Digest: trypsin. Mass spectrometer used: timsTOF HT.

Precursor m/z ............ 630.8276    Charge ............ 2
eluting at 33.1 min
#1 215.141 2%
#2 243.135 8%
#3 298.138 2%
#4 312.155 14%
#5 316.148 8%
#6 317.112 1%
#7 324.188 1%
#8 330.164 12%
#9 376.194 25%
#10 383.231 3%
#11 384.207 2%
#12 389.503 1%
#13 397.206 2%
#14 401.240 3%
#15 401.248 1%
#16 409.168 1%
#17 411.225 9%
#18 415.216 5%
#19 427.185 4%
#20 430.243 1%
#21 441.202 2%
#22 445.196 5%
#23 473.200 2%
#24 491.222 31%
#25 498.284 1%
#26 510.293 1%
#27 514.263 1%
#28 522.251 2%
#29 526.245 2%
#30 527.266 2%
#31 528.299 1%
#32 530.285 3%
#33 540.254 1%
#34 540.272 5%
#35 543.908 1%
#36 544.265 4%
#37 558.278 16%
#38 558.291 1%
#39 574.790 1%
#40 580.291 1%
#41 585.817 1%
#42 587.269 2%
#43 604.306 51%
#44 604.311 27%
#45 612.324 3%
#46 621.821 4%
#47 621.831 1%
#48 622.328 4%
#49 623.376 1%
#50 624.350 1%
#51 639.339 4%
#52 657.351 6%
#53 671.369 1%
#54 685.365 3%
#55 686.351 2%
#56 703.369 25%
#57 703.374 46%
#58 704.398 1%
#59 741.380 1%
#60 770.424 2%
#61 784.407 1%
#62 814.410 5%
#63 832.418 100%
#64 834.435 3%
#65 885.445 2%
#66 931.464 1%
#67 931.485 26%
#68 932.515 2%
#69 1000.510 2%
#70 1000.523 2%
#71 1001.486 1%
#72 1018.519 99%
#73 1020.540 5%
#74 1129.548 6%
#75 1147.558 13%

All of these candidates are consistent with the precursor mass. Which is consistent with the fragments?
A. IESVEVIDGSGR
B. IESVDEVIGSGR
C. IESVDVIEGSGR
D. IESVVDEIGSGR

Answer: A

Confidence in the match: 0.99
Assignments:
- 376.194: y4
- 491.222: y5
- 604.306: y6
- 703.374: y7
- 832.418: y8
- 931.485: y9
- 1018.519: y10
- 1147.558: y11
- 243.135: b2
- 330.164: b3
- 558.278: b5
- 657.351: b6
- 770.424: b7
- 685.365: y7-H2O
- 686.351: y7-NH3
- 814.410: y8-H2O
- 1000.510: y10-H2O
- 1001.486: y10-NH3
- 1129.548: y11-H2O
- 312.155: b3-H2O
- 411.225: b4-H2O
- 540.272: b5-H2O
- 639.339: b6-H2O
- 215.141: a2
- 530.285: a5
- 621.821: p-H2O^2+
- 317.112: internal DGSG
- 445.196: internal ESVE
- 622.328: p-H2O^2+ 13C